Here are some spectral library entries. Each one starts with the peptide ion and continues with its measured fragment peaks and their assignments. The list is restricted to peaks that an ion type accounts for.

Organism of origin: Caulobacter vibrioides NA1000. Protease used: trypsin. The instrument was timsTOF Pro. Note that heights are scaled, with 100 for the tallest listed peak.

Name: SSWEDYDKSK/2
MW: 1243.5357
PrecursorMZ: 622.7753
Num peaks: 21
274.12 1 int(SW)
316.13 2 int(WE)
343.14 9 b3-H2O+
361.15 3 b3+
362.24 5 y3+
431.15 2 int(WED)
460.24 1 y4-NH3+
477.27 5 y4+
490.19 1 b4+
523.16 3 int(EDYD)
527.23 8 y8-NH3++
579.25 6 y9++
605.22 6 b5+
613.77 7 parent-H2O++
640.33 7 y5+
737.35 4 y6-H2O+
755.36 23 y6+
866.39 7 y7-H2O+
884.40 29 y7+
1070.48 39 y8+
1244.54 100 parent+
How sure: 99%

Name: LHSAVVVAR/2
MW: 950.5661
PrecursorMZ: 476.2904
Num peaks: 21
223.15 2 a2+
225.10 5 int(HS)
251.15 14 b2+
320.17 1 b3-H2O+
328.19 2 y3-NH3+
338.18 3 b3+
357.21 2 int(SAVV)
391.21 2 b4-H2O+
444.29 5 y4+
467.29 7 parent-H2O++
480.29 1 a5+
490.28 1 b5-H2O+
508.29 3 b5+
543.36 12 y5+
614.40 23 y6+
683.42 8 y7-H2O+
684.40 1 y7-NH3+
701.43 100 y7+
820.48 11 y8-H2O+
838.49 28 y8+
951.57 24 parent+
How sure: 99%

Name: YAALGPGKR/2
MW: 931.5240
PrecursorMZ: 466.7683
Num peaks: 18
207.12 3 a2+
235.11 14 b2+
257.66 2 y5++
306.14 14 b3+
343.21 2 y3-NH3+
360.23 7 y3+
385.24 10 y8++
419.23 3 b4+
440.26 6 y4-NH3+
457.29 28 y4+
497.28 4 y5-NH3+
514.31 71 y5+
610.37 3 y6-NH3+
627.39 54 y6+
681.40 1 y7-NH3+
698.43 100 y7+
769.47 43 y8+
932.54 17 parent+
How sure: 99%

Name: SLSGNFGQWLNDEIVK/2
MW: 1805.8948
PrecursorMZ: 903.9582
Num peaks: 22
406.17 4 int(SGNF)
442.19 15 b5-NH3+
459.22 10 b5+
488.31 9 y4+
588.28 4 b6-H2O+
589.26 22 b6-NH3+
603.33 11 y5+
606.29 18 b6+
700.35 4 y6-NH3+
717.38 39 y6+
774.34 4 b8-NH3+
791.37 6 b8+
794.89 12 y14-H2O++
830.47 20 y7+
960.43 4 b9-NH3+
1016.54 32 y8+
1144.58 8 y9+
1201.63 47 y10+
1204.57 5 b11+
1348.69 4 y11+
1606.78 50 y14+
1806.90 100 parent+
How sure: 99%